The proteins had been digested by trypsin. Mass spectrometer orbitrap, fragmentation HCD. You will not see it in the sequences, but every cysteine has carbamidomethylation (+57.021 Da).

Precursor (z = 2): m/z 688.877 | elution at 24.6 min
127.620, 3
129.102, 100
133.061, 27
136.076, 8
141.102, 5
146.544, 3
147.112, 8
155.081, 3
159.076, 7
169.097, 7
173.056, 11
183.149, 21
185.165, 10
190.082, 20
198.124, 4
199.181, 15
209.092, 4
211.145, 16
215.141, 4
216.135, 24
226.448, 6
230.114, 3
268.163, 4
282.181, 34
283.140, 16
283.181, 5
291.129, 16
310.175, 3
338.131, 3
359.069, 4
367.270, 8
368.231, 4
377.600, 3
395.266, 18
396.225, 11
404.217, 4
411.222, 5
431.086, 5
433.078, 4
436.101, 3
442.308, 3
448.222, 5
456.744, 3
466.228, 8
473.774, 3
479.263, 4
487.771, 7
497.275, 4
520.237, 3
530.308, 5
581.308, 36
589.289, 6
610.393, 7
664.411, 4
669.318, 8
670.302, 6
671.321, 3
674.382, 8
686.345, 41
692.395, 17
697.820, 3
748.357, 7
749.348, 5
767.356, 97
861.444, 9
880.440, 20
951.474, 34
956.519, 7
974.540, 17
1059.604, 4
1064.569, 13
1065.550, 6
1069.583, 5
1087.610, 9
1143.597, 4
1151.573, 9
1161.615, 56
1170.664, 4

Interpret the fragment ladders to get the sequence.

The precursor at m/z 688.877, charge 2+, has a neutral mass of 1375.739 Da.

y series read C-terminus first; origin at water plus a proton (19.018):
y1 147.112: +128.094 = K
y2 310.175: +163.063 = Y
y3 411.222: +101.047 = T
y ion 670.302: +259.080 = a gap consistent with C(+57.02) + V, or M + Q
y ion 767.356: +97.054 = P
y ion 880.440: +113.084 = L/I
y ion 951.474: +71.034 = A
y ion 1064.569: +113.095 = L/I
y ion 1161.615: +97.046 = P
Interval from the last y ion to the full peptide (MH+): 215.13 = a gap consistent with K + S

Beginning at a proton (1.007), read the b ions from the N-terminus:
b2 216.135: +215.128 = a gap consistent with K + S
b ion 610.393: +394.258 = an open gap

Sequence with mass gaps: [gap 215.128]PLALP[gap 259.080]TYK. L = Leu or Ile.

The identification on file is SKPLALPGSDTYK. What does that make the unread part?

- SK: calculated 215.127, observed 215.128
- GSD: calculated 259.080, observed 259.080
The peptide's calculated mass is 1375.735 Da.

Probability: 0.99
Fragment assignments: y1-18 (129.102); y7 (767.356); y11 (1161.615); y11^2 (581.308); y9 (951.474); int PLA (282.181); b2 (216.135); y8 (880.440); int PLAL (395.266); y10 (1064.569); imm. Y (136.076); y1 (147.112); b6 (610.393); y6 (670.302); y7-18 (749.348); y3 (411.222); int LPG (268.163); y11-18 (1143.597); b2-18 (198.124); y2 (310.175)